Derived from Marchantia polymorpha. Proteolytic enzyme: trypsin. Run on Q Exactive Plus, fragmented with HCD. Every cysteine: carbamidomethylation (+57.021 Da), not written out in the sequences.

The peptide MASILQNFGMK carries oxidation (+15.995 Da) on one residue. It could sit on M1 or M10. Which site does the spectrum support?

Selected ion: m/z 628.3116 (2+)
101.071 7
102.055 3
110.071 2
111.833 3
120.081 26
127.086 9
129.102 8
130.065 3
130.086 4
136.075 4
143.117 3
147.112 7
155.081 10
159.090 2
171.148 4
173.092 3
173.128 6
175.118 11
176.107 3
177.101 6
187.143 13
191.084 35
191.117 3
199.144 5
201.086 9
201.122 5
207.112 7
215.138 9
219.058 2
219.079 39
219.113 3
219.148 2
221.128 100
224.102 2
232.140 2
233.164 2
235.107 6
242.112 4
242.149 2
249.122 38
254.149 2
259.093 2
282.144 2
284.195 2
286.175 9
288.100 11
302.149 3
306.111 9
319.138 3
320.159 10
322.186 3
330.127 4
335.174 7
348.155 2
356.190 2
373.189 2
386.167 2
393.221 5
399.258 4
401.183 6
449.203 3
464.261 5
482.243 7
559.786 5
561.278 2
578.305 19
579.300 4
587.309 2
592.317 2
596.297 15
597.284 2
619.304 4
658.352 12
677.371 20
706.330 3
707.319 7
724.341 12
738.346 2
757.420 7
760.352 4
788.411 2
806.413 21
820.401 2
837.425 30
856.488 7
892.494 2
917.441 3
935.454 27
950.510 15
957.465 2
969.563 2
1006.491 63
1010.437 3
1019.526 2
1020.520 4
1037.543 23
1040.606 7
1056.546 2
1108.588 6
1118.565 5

The ion evidence from b2 at 219.079, y7 at 837.425 and y9 at 1037.543 matches a modified M1 and not a modification on M10. It is on M1, making the peptide M[Oxidation]ASILQNFGMK.

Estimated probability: 99%
Assignments:
| m/z | ion |
|---|---|
| 219.079 | b2 |
| 191.084 | a2 |
| 837.425 | y7 |
| 120.081 | imm(F) |
| 1037.543 | y9 |
| 950.510 | y8 |
| 724.341 | y6 |
| 288.100 | b3-H2O |
| 155.081 | b2-CH4SO |
| 306.111 | b3 |
| 129.102 | y1-H2O |
| 707.319 | y6-NH3 |
| 335.174 | y3 |
| 147.112 | y1 |
| 101.071 | imm(Q) |
| 482.243 | y4 |
| 401.183 | b4-H2O |
| 1108.588 | y10 |
| 130.086 | y1-NH3 |
| 1020.520 | y9-NH3 |
| 242.112 | b3-CH4SO |
| 619.304 | precursor-H2O²⁺ |
| 319.138 | NFG internal |
| 1019.526 | y9-H2O |
| 820.401 | y7-NH3 |
| 356.190 | LQN internal |